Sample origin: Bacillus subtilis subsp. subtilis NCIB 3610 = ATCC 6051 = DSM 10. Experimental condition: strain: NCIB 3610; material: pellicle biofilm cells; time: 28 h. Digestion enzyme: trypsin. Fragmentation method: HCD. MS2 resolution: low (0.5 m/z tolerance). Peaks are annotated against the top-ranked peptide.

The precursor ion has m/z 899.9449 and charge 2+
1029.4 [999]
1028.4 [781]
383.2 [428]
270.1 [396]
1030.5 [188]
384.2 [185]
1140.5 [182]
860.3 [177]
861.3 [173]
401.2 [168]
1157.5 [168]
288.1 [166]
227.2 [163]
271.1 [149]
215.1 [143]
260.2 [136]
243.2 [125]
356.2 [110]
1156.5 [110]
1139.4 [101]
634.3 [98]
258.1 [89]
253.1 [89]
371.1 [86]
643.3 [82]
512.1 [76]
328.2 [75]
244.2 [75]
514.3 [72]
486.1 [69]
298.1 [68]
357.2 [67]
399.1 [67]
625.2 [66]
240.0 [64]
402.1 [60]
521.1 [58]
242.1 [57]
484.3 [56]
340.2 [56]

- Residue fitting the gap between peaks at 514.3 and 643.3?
  They sit 129.0 apart, and that matches glutamate (E) (residue mass 129.0).

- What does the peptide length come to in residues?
  Peptide length = 15 residues.

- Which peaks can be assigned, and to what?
  - 260.2: a2+
- 270.1: b2-H2O+
- 288.1: b2+
- 383.2: b3-H2O+
- 401.2: b3+
- 402.1: b3+ isotope
- 486.1: a4+
- 514.3: b4+
- 521.1: y4+
- 625.2: b5-H2O+
- 634.3: y5+
- 643.3: b5+
- 860.3: y7+
- 1028.4: y9+
- 1139.4: y10-NH3+
- 1156.5: y10+

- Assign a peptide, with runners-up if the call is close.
  WTLLEQPAPELC(cam)ADR
ID confidence: 0.99